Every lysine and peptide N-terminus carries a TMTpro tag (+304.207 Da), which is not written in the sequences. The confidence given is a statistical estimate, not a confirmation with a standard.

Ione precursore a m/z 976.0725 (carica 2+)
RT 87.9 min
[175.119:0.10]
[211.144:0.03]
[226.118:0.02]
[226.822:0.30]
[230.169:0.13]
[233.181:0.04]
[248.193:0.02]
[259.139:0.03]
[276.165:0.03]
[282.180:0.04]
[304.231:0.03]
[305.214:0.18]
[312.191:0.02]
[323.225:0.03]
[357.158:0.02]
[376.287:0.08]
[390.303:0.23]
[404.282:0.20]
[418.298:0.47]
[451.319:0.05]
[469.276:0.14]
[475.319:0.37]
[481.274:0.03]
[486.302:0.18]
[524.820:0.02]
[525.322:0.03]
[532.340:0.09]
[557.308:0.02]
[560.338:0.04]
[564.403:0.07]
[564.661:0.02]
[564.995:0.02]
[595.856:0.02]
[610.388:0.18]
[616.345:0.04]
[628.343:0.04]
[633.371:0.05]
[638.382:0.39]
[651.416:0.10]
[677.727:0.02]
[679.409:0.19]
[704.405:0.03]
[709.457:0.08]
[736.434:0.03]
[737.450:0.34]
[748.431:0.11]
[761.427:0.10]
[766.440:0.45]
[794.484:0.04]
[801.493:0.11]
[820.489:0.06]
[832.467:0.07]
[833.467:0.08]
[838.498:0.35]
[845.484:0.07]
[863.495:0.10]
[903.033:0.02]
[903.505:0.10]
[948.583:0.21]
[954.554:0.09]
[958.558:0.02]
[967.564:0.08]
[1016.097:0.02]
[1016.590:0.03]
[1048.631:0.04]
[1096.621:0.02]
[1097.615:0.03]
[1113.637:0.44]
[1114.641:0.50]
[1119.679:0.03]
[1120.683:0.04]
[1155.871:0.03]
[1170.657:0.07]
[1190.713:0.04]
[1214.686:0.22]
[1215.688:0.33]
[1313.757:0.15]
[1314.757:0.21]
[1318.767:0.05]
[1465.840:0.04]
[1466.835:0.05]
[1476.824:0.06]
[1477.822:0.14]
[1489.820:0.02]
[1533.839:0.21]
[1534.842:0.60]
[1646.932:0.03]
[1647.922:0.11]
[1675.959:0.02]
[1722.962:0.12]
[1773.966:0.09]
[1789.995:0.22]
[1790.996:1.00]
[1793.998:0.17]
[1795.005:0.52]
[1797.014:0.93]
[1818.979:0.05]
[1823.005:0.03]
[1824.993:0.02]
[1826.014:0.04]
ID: LGYVTPLAAGAFPLTR
Est. probability: 0.99
Modifications: only the fixed ones | Formula: C86[13C]7H148N20[15N]2O23 | Theoretical neutral mass: 1950.1263 Da | Matched intensity: 46% | Order not fixed by the main ion series: P13-L14
Matched peaks:
- 175.119: y1
- 259.139: y2-NH3
- 276.165: y2
- 282.180: PLA internal
- 305.214: whole tag
- 312.191: TPL internal
- 390.303: a1
- 418.298: b1
- 469.276: y4-NH3
- 475.319: b2
- 481.274: PLAAGA internal
- 486.302: y4
- 610.388: a3
- 616.345: y5-NH3
- 633.371: y5
- 638.382: b3
- 704.405: y6
- 709.457: a4
- 737.450: b4
- 761.427: y7
- 820.489: b5-H2O
- 832.467: y8
- 838.498: b5
- 903.505: y9
- 967.564: precursor-NH3(2+)
- 1016.590: y10
- 1048.631: b7
- 1096.621: y11-NH3
- 1097.615: y11-NH3 13C
- 1113.637: y11
- 1114.641: y11 13C
- 1119.679: b8
- 1120.683: b8 13C
- 1190.713: b9
- 1214.686: y12
- 1215.688: y12 13C
- 1313.757: y13
- 1314.757: y13 13C
- 1318.767: b11
- 1465.840: b12
- 1466.835: b12 13C
- 1476.824: y14
- 1533.839: y15
- 1675.959: b14

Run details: The peptides result from digestion with trypsin. MS used: Orbitrap Fusion Lumos.